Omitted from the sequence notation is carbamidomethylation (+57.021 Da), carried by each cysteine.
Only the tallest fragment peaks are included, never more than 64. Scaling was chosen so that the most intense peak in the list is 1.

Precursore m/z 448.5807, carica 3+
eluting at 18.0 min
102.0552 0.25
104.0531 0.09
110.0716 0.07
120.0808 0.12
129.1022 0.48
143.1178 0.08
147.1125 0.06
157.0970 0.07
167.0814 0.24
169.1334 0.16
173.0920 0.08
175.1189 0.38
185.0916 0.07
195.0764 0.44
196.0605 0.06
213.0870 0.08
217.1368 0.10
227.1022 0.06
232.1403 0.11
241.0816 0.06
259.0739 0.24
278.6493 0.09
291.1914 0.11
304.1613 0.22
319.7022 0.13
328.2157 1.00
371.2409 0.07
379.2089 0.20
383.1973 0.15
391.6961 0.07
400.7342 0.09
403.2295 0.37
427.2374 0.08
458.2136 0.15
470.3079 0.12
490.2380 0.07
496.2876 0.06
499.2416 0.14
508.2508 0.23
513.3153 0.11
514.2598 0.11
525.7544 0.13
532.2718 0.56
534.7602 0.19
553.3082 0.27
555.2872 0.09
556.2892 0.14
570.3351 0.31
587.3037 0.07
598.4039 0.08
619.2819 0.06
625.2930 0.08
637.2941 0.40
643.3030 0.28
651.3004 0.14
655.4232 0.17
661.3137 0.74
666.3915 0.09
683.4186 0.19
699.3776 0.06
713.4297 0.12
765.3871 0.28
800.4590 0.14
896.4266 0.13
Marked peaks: [(175.1189, "y1"), (304.1613, "y2"), (403.2295, "y3"), (532.2718, "y4"), (661.3137, "y5"), (513.3153, "b4"), (570.3351, "b5"), (683.4186, "b6"), (514.2598, "y4-H2O"), (643.3030, "y5-H2O"), (496.2876, "b4-NH3"), (553.3082, "b5-NH3"), (666.3915, "b6-NH3"), (655.4232, "a6"), (102.0552, "Imm-E")]
Best hit: KRLDGIEEVER
Confidence: confident
Alternative assignments: n/a
PTMs: none
Theoretical neutral mass: 1342.7205 Da
Mass error: -0.2 ppm
Intensity explained: 35%
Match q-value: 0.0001
Species: Homo sapiens
Neutral mass: 1342.720 Da
Order not shown by the fragments: K1-D4
Likely also present: EM[+15.9949]ATMKEEFGR (3+, m/z 448.87): y2 232.1403, y3 379.2089, y4 508.2508, y5 637.2941, y6 765.3871, y7 896.4266

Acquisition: Species: Homo sapiens. Recorded for this sample: material: right atrium biopsy; clinical group: mitral valve regurgitation; fraction: 10. Proteolysis: trypsin. Acquired on Q Exactive with HCD.